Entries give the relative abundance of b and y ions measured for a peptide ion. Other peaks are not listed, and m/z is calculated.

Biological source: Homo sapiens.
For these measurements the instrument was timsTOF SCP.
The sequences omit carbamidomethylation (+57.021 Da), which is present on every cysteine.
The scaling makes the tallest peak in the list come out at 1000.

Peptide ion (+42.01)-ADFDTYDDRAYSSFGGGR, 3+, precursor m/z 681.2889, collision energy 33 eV
964.906 / 166 [y17 2+]
907.392 / 461 [y16 2+]
833.858 / 415 [y15 2+]
776.345 / 498 [y14 2+]
725.821 / 489 [y13 2+]
667.316 / 465 [y7]
644.289 / 383 [y12 2+]
586.776 / 1000 [y11 2+]
580.284 / 258 [y6]
571.225 / 590 [b9 2+]
529.262 / 567 [y10 2+]
493.252 / 235 [y5]
491.177 / 355 [b4]
376.150 / 475 [b3]
346.183 / 820 [y4]
289.162 / 277 [y3]

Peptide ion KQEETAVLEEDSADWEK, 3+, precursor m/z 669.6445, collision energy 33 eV
1221.527 / 204 [y10]
1157.568 / 214 [b10]
1108.443 / 214 [y9]
1028.526 / 138 [b9]
979.400 / 266 [y8]
899.483 / 362 [b8]
850.358 / 938 [y7]
786.399 / 845 [b7]
746.844 / 194 [y13 2+]
735.331 / 217 [y6]
687.331 / 1000 [b6]
680.317 / 276 [b12 2+]
648.299 / 438 [y5]
616.294 / 316 [b5]
611.267 / 457 [y10 2+]
579.288 / 283 [b10 2+]
577.262 / 530 [y4]
554.725 / 428 [y9 2+]
515.246 / 385 [b4]
490.204 / 477 [y8 2+]
462.235 / 309 [y3]
450.245 / 355 [b8 2+]
393.703 / 533 [b7 2+]
386.203 / 286 [b3]
344.169 / 737 [b6 2+]
276.155 / 375 [y2]
257.161 / 296 [b2]

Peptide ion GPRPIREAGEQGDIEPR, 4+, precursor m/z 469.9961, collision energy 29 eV
1063.564 / 107 [b10]
910.474 / 13 [y16 2+]
814.405 / 138 [y7]
803.403 / 125 [b15 2+]
738.881 / 112 [b14 2+]
735.371 / 98 [y13 2+]
686.347 / 455 [y6]
682.339 / 655 [b13 2+]
677.421 / 100 [b6]
629.325 / 292 [y5]
624.826 / 236 [b12 2+]
596.315 / 241 [b11 2+]
532.286 / 1000 [b10 2+]
521.319 / 113 [b5]
514.298 / 576 [y4]
467.764 / 544 [b9 2+]
439.254 / 131 [b8 2+]
403.735 / 187 [b7 2+]
401.214 / 519 [y3]
339.214 / 230 [b6 2+]
311.183 / 64 [b3]
272.172 / 392 [y2]
257.653 / 170 [y4 2+]

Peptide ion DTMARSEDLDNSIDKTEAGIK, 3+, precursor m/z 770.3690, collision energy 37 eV
1248.516 / 204 [b11]
1097.536 / 163 [y20 2+]
1081.997 / 380 [b20 2+]
1047.013 / 41 [y19 2+]
1025.455 / 244 [b19 2+]
974.552 / 213 [y9]
961.426 / 285 [b17 2+]
906.362 / 534 [b8]
861.468 / 475 [y8]
791.335 / 357 [b7]
746.441 / 389 [y7]
702.372 / 407 [y13 2+]
668.278 / 267 [b12 2+]
624.762 / 357 [b11 2+]
618.346 / 412 [y6]
588.317 / 552 [y11 2+]
575.261 / 498 [b5]
517.298 / 281 [y5]
431.237 / 353 [y8 2+]
388.255 / 299 [y4]
373.724 / 1000 [y7 2+]
317.218 / 457 [y3]

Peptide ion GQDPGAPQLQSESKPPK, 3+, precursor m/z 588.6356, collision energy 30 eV
1238.674 / 345 [y11]
1141.621 / 407 [y10]
1013.563 / 290 [y9]
900.479 / 455 [y8]
864.421 / 524 [b9]
809.397 / 276 [b16 2+]
789.910 / 724 [y15 2+]
772.420 / 138 [y7]
751.337 / 704 [b8]
732.396 / 841 [y14 2+]
685.388 / 124 [y6]
683.870 / 600 [y13 2+]
655.359 / 627 [y12 2+]
619.841 / 924 [y11 2+]
556.345 / 297 [y5]
526.226 / 965 [b6]
507.285 / 600 [y9 2+]
469.313 / 234 [y4]
455.188 / 138 [b5]
386.714 / 1000 [y7 2+]
341.218 / 793 [y3]
301.114 / 662 [b3]
244.166 / 455 [y2]

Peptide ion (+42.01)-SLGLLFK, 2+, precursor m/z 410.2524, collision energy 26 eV
520.349 / 1000 [y4]
407.265 / 820 [y3]
300.155 / 242 [b3]
294.181 / 848 [y2]
243.134 / 449 [b2]

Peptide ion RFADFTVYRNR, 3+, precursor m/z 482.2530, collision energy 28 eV
1070.538 / 400 [y8]
738.357 / 420 [b6]
707.395 / 580 [y5]
644.825 / 960 [y10 2+]
637.309 / 447 [b5]
608.326 / 560 [y4]
571.291 / 207 [y9 2+]
490.241 / 773 [b4]
478.259 / 907 [y7 2+]
375.214 / 567 [b3]
304.177 / 1000 [b2]

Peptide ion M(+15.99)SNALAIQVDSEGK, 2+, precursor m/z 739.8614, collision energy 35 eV
1244.648 / 330 [y12]
1130.605 / 286 [y11]
1059.568 / 313 [y10]
946.484 / 388 [y9]
944.487 / 101 [b9]
875.447 / 234 [y8]
845.419 / 467 [b8]
762.363 / 625 [y7]
717.360 / 1000 [b7]
634.304 / 339 [y6]
604.276 / 216 [b6]
535.236 / 524 [y5]
533.239 / 485 [b5]
420.209 / 608 [y4]
420.155 / 647 [b4]
349.118 / 595 [b3]